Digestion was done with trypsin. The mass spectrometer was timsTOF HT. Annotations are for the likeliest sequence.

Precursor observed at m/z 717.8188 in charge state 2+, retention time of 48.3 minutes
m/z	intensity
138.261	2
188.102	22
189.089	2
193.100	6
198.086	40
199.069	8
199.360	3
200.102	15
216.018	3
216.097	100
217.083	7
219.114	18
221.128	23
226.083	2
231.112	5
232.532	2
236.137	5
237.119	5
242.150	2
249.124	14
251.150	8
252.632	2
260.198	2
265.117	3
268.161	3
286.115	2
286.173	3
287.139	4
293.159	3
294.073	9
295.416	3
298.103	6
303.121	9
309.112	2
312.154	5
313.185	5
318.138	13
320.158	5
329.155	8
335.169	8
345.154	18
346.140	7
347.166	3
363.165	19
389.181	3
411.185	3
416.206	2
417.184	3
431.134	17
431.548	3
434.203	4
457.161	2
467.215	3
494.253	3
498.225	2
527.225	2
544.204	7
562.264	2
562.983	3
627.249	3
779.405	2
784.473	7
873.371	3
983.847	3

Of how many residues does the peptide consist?
12 residues in total.

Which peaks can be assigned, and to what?
188.102 is a2; 198.086 is b2-H2O; 199.069 is b2-NH3; 200.102 is internal-AQ; 216.097 is b2; 217.083 is internal-SE; 219.114 is internal-FA; 221.128 is internal-TF-CO; 231.112 is internal-TF-H2O; 242.150 is internal-QL; 249.124 is internal-TF; 251.150 is internal-LH; 294.073 is y2; 313.185 is internal-AQL; 320.158 is internal-TFA; 335.169 is a3; 345.154 is b3-H2O; 346.140 is b3-NH3; 363.165 is b3; 431.134 is y3; 434.203 is b4; 562.264 is b5; 873.371 is y7

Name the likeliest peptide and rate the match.
NTFAQLSELHC[Carbamidomethyl]D
Probability correct: 0.99

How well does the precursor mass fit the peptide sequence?
The calculated value is m/z 717.8195, and the resulting error is -1.0 ppm.

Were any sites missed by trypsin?
Missed sites: 0.